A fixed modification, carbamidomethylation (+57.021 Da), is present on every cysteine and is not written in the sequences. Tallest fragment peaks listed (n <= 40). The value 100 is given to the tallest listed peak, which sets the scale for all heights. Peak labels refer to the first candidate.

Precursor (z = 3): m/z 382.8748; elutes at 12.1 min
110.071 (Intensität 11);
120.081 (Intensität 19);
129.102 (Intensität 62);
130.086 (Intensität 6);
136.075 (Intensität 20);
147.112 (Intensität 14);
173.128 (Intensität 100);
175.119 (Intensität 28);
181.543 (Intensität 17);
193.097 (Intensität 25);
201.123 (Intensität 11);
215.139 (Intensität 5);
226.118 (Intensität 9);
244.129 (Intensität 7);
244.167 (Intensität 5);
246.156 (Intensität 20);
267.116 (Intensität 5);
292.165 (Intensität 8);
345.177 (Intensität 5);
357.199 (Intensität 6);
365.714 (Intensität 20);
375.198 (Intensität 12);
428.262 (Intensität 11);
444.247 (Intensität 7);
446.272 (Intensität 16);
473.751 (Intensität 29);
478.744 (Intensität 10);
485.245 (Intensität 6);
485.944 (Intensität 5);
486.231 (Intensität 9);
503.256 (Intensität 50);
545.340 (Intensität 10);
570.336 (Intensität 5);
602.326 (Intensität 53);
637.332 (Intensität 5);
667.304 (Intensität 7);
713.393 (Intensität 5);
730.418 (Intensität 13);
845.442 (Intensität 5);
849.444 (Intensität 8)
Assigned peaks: 173.128 [a2]; 602.326 [y5]; 503.256 [y4]; 473.751 [y8++]; 175.119 [y1]; 365.714 [y6++]; 246.156 [y2]; 730.418 [y6]; 375.198 [y3]; 201.123 [b2]; 486.231 [y4-NH3]; 444.247 [int(TDKV)]; 244.129 [int(DK)]; 357.199 [y6-NH3++]; 485.245 [y4-H2O]; 713.393 [y6-NH3]; 345.177 [int(TDK)]; 215.139 [int(LT)]; 845.442 [y7]
ID: SLTDKVQEAR
Assignment confidence: 0.99
Alternative assignments: none
Molecular formula: C47H83N15O18 | Calculated monoisotopic mass: 1145.6041 Da | Error: -1.3 ppm | Matched intensity: 59% | Backbone bonds with an ion: 8 of 9 | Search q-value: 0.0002 | Source protein: Histone-lysine N-methyltransferase 2A (KMT2A, Q03164) | Measured neutral mass: 1145.603 Da

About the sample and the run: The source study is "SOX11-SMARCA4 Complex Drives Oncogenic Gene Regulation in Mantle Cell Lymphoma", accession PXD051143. The sample comes from Homo sapiens. Sample conditions: strain: JVM2; material: nuclear protein extract; genotype: BioID2-SOX11 fusion; treatment: doxycycline 0.1 ug/mL and biotin 50 uM; time: 24 h; extract: streptavidin pull-down of biotinylated proteins. Digestion enzyme: trypsin. Setup: Orbitrap Fusion Lumos, HCD.